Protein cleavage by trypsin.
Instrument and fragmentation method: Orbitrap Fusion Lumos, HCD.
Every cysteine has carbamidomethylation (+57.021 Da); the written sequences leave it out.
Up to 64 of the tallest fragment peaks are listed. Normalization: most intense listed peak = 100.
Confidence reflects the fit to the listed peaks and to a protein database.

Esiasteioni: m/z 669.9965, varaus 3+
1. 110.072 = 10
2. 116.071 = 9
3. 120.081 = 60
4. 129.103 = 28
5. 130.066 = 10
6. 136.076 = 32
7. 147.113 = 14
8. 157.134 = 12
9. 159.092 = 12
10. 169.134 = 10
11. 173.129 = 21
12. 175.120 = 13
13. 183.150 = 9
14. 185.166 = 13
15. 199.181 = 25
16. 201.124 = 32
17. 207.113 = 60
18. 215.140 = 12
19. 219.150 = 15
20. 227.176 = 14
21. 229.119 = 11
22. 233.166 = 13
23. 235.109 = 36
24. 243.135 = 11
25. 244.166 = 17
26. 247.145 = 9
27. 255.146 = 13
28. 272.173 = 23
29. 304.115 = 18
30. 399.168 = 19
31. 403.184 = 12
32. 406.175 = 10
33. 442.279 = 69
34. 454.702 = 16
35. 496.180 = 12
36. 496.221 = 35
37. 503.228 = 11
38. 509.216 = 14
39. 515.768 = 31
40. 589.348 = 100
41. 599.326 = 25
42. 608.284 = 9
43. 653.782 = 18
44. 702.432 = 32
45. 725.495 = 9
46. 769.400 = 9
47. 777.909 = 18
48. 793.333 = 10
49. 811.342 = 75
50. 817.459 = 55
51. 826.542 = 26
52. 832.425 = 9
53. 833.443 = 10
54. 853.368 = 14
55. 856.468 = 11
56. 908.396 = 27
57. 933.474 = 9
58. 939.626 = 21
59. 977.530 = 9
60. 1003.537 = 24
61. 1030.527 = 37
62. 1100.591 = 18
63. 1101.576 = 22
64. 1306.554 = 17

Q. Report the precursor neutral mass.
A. A neutral mass of 2006.968 Da follows from (m/z − 1.00728) × 3.

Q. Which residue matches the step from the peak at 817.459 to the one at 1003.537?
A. The residue mass of tryptophan (W) is 186.079, which matches the gap of 186.078.

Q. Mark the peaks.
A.
  175.120 y1 +R
  272.173 y2 +P
  442.279 y4 +GI
  589.348 y5 +F
  702.432 y6 +I
  817.459 y7 +D
  1003.537 y8 +W
  1100.591 y9 +P
  599.326 y10 2+ +P
  811.342 b7
  406.175 b7 2+
  908.396 b8 +P
  454.702 b8 2+
  503.228 b9 2+ +P
  1306.554 b11 +WD
  653.782 b11 2+
  255.146 y2-NH3
  793.333 b7-H2O
  201.124 int. DI-CO
  229.119 int. DI
  399.168 int. PWD
  496.180 int. HQDD
  496.221 int. DPPW
  110.072 H immonium
  120.081 F immonium
  159.092 W immonium

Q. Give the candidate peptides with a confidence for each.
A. MAIHQDDPPWDIFGIPR
Assignment confidence: 99%

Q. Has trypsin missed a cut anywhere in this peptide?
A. Zero.

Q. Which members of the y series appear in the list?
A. y1, y2, y4, y5, y6, y7, y8, y9 and y10.